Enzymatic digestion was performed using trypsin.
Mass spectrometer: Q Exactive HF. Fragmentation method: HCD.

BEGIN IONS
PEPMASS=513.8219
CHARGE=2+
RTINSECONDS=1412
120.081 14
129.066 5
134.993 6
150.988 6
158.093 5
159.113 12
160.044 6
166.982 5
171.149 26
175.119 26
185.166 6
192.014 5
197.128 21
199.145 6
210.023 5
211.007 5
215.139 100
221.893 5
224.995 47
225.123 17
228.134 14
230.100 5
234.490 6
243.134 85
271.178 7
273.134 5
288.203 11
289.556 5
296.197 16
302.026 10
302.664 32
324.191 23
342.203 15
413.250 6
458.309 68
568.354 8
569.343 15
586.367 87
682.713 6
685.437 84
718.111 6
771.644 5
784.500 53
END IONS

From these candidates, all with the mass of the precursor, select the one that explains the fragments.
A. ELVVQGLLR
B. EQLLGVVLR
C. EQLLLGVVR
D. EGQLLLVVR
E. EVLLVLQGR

A, ELVVQGLLR. Matches (b and y ions) = 8 for A, 2 for B, 1 for C, 1 for D and 3 for E.

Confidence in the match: confident, 99%
Peaks accounted for:
  158.09 y1-17
  171.15 int(VV-28)
  175.12 y1
  199.15 int(VV)
  215.14 a2
  225.12 b2-18
  228.13 int(VQ)
  243.13 b2
  271.18 y2-17
  288.20 y2
  324.19 b3-18
  342.20 b3
  458.31 y4
  569.34 y5-17
  586.37 y5
  685.44 y6
  784.50 y7